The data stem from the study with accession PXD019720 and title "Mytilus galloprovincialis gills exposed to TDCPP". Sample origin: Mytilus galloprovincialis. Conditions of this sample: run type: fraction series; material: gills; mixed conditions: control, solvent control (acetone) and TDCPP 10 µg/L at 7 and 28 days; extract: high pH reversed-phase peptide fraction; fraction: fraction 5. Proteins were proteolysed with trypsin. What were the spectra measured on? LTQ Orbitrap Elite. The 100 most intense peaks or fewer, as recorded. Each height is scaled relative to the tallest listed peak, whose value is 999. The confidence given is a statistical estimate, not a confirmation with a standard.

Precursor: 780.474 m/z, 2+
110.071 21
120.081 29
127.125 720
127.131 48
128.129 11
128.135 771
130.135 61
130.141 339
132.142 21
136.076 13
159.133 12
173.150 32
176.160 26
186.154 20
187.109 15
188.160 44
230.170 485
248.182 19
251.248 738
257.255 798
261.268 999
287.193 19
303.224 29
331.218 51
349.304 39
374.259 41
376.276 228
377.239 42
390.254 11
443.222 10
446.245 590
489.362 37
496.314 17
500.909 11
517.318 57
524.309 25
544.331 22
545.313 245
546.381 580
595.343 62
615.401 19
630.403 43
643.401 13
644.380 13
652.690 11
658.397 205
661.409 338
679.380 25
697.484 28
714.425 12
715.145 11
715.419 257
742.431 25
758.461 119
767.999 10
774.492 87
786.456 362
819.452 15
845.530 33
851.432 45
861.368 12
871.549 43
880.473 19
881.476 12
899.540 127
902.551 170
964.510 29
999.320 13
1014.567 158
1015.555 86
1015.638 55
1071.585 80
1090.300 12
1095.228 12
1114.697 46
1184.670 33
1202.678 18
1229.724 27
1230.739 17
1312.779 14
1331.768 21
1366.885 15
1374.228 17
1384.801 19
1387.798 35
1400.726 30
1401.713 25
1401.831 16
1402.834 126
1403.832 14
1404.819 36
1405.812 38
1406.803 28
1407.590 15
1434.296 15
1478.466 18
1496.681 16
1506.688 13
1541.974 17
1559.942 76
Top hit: [+229.1629]-TDVLGAIN[+0.9840]GIK[+229.1629]
Confidence: 99%
Close rivals: nothing close
Mods: a TMT 6/10/11-plex tag on the N-terminus, deamidation on N8 and a TMT 6/10/11-plex tag on K11
Molecular formula: C64[13C]8H124N14[15N]2O21
Explained intensity: 62%
Bond coverage: 10 of 10
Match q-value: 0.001
Source protein: VWFA domain-containing protein (MGAL_10B052808, A0A8B6CB10)
Position in protein: 98-108
Explained peaks:
y1 +K[+229.1629]	376.276
y2 +I	489.362
y3 +G	546.381
y4 +N[+0.9840]	661.409
y5 +I	774.492
y6 +A	845.530
y7 +G	902.551
y8 +L	1015.638
y9 +V	1114.697
y10 +D	1229.724
b1 +[+229.1629]-T	331.218
b2 +D	446.245
b3 +V	545.313
b4 +L	658.397
b5 +G	715.419
b6 +A	786.456
b7 +I	899.540
b8 +N[+0.9840]	1014.567
b9 +G	1071.585
b10 +I	1184.670
y4-H2O	643.401
y4-NH3	644.380
a1	303.224
a3	517.318
a4	630.403
a6	758.461
a7	871.549
prec	1559.942
tag ion	230.170
reporter ion	127.125
reporter ion	127.131
reporter ion	128.129
reporter ion	128.135
reporter ion	130.135
reporter ion	130.141